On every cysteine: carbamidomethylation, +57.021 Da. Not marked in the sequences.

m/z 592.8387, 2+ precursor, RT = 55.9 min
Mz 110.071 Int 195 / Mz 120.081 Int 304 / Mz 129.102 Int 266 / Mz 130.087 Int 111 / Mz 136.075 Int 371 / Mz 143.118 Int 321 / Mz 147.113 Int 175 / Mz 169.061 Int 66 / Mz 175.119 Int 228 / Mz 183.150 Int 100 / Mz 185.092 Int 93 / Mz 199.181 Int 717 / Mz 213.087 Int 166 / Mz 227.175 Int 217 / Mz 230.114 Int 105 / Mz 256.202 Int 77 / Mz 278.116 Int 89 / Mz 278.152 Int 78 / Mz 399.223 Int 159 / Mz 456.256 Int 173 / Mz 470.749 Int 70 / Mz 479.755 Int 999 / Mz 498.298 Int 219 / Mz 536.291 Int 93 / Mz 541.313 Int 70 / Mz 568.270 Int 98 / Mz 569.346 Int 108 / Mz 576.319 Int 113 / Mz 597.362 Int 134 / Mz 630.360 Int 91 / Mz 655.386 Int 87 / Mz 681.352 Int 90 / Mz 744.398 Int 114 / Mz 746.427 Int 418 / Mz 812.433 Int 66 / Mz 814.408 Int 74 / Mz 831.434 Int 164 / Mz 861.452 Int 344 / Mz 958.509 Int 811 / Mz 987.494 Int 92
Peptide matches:
- ILPDGLANIMK [99%]
Calculated mass: 1183.6635 Da
Share of listed intensity explained: 58%
Bonds covered: 7 of 10
Neutral mass: 1183.663 Da
Order not shown by the fragments: G5-L6, A7-I9
Ions assigned:
Mz 110.071 Int 195 <unknown> / Mz 120.081 Int 304 <unknown> / Mz 129.102 Int 266 <y1-H2O> / Mz 130.087 Int 111 <y1-NH3> / Mz 136.075 Int 371 <unknown> / Mz 143.118 Int 321 <unknown> / Mz 147.113 Int 175 <y1> / Mz 169.061 Int 66 <unknown> / Mz 175.119 Int 228 <unknown> / Mz 183.150 Int 100 <unknown> / Mz 185.092 Int 93 <internal PD-CO> / Mz 199.181 Int 717 <a2> / Mz 213.087 Int 166 <internal PD> / Mz 227.175 Int 217 <b2> / Mz 230.114 Int 105 <unknown> / Mz 256.202 Int 77 <unknown> / Mz 278.116 Int 89 <unknown> / Mz 278.152 Int 78 <y2> / Mz 399.223 Int 159 <unknown> / Mz 456.256 Int 173 <unknown> / Mz 470.749 Int 70 <y9-H2O^2> / Mz 479.755 Int 999 <y9^2> / Mz 498.298 Int 219 <unknown> / Mz 536.291 Int 93 <y10^2> / Mz 541.313 Int 70 <unknown> / Mz 568.270 Int 98 <internal PDGLAN> / Mz 569.346 Int 108 <unknown> / Mz 576.319 Int 113 <y5> / Mz 597.362 Int 134 <unknown> / Mz 630.360 Int 91 <unknown> / Mz 655.386 Int 87 <unknown> / Mz 681.352 Int 90 <unknown> / Mz 744.398 Int 114 <unknown> / Mz 746.427 Int 418 <y7> / Mz 812.433 Int 66 <unknown> / Mz 814.408 Int 74 <unknown> / Mz 831.434 Int 164 <unknown> / Mz 861.452 Int 344 <y8> / Mz 958.509 Int 811 <y9> / Mz 987.494 Int 92 <unknown>

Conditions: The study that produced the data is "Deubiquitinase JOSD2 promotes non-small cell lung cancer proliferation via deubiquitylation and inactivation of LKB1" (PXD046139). The material is from Homo sapiens. Conditions of this sample: material: cell lysate affinity pull-down. The protease used was trypsin. Instrument: Q Exactive Plus (fragmentation by HCD).